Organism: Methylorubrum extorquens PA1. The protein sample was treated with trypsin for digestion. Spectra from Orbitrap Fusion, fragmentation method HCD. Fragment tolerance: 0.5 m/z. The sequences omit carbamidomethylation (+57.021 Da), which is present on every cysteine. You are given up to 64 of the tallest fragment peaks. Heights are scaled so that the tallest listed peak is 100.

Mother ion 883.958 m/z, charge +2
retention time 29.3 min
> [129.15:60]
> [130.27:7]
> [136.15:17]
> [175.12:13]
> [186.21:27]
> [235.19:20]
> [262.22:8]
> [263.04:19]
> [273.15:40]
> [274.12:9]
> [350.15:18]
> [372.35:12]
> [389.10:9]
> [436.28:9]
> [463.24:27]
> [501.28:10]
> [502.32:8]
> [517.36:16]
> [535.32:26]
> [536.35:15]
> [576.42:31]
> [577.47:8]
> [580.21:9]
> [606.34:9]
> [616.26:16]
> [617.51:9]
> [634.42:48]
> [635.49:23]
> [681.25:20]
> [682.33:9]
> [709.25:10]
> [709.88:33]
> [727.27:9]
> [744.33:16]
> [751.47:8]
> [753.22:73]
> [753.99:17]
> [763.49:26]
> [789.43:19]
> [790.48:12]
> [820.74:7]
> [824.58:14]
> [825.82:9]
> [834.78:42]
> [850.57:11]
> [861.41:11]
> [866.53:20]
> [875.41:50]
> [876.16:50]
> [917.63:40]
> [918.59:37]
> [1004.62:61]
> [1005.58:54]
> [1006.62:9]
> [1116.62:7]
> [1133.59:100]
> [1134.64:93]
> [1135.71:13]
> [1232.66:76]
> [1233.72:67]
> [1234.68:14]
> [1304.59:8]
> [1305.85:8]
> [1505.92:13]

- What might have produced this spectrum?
  VYSGKVESGANVINSSR
Est. probability: 0.99
Next best: none in contention

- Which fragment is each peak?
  {"1133.59": "y11", "1232.66": "y12", "753.22": "y15^2", "1233.72": "y12 13C", "1004.62": "y10", "875.41": "precursor-H2O^2", "634.42": "b6", "834.78": "y16^2", "917.63": "y9", "576.42": "y5", "463.24": "y4", "763.49": "b7", "535.32": "b5", "635.49": "b6 13C", "235.19": "a2", "681.25": "y13^2", "789.43": "y7", "350.15": "b3", "136.15": "Imm-Y", "517.36": "b5-H2O", "175.12": "y1", "1505.92": "b15", "790.48": "y7 13C", "850.57": "b8", "389.10": "b4-H2O", "606.34": "a6", "262.22": "y2", "577.47": "y5 13C", "1116.62": "y11-NH3"}

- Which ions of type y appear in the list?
  y1, y2, y4, y5, y7, y9, y10, y11, y12, y13, y15 and y16.

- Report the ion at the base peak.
  The peak at m/z 1133.59 is the ion y11, which here means the last 11 residues (ESGANVINSSR), charge 1+.

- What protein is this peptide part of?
  Elongation factor G (fusA, A9W4P8), residues 330 to 346.

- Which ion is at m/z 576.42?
  At m/z 576.42: y5, corresponding to the last 5 residues (INSSR), charge 1+.